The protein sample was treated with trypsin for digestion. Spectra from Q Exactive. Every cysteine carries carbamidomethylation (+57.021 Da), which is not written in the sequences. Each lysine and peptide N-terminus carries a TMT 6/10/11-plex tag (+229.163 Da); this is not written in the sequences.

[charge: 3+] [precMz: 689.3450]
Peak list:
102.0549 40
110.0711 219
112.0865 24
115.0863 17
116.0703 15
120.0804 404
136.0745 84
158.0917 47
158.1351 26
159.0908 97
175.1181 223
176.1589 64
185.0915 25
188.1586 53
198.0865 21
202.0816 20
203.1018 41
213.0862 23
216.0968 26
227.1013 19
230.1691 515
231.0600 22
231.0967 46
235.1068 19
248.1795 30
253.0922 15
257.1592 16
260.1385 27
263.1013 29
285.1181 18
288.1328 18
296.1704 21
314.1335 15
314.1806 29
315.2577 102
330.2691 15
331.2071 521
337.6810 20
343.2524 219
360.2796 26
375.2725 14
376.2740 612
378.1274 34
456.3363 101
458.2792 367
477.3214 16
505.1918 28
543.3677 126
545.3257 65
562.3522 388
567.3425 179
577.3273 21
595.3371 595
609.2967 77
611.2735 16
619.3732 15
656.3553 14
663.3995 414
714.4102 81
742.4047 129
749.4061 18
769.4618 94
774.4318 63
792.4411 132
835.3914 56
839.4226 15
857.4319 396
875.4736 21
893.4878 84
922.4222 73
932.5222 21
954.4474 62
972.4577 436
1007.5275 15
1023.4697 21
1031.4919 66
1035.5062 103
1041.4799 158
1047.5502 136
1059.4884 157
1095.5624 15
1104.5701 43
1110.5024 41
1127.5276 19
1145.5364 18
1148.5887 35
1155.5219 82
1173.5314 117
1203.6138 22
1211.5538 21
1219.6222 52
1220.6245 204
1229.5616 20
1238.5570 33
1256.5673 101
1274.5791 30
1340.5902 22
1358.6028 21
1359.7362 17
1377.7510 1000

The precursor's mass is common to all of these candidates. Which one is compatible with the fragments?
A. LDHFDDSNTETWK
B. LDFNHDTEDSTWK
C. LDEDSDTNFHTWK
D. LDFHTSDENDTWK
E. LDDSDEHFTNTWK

A, peptide LDHFDDSNTETWK.

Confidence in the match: very strong
Fragment assignments: {"376.2740": "y(1)", "595.3371": "b(3)", "230.1691": "tag ion", "972.4577": "b(6)", "663.3995": "y(3)", "120.0804": "F immonium", "857.4319": "b(5)", "562.3522": "y(2)", "458.2792": "b(2)", "110.0711": "H immonium", "343.2524": "b(1)", "567.3425": "a(3)", "1041.4799": "b(7)-H2O", "1059.4884": "b(7)", "792.4411": "y(4)", "742.4047": "b(4)", "1173.5314": "b(8)", "315.2577": "a(1)", "1256.5673": "b(9)-H2O", "159.0908": "W immonium", "893.4878": "y(5)", "1155.5219": "b(8)-H2O", "714.4102": "a(4)", "1031.4919": "a(7)", "545.3257": "y(2)-NH3", "774.4318": "y(4)-H2O", "954.4474": "b(6)-H2O", "231.0967": "int TE", "203.1018": "int TE-CO", "102.0549": "E immonium", "378.1274": "int FDD", "1274.5791": "b(9)", "263.1013": "int FD", "260.1385": "int TW-CO", "216.0968": "int NT", "213.0862": "int TE-H2O", "231.0600": "int DD", "875.4736": "y(5)-H2O", "577.3273": "b(3)-H2O", "198.0865": "int NT-H2O", "202.0816": "int SN", "235.1068": "int FD-CO", "1145.5364": "a(8)", "288.1328": "int TW", "1007.5275": "y(6)", "253.0922": "int DH", "839.4226": "b(5)-H2O"}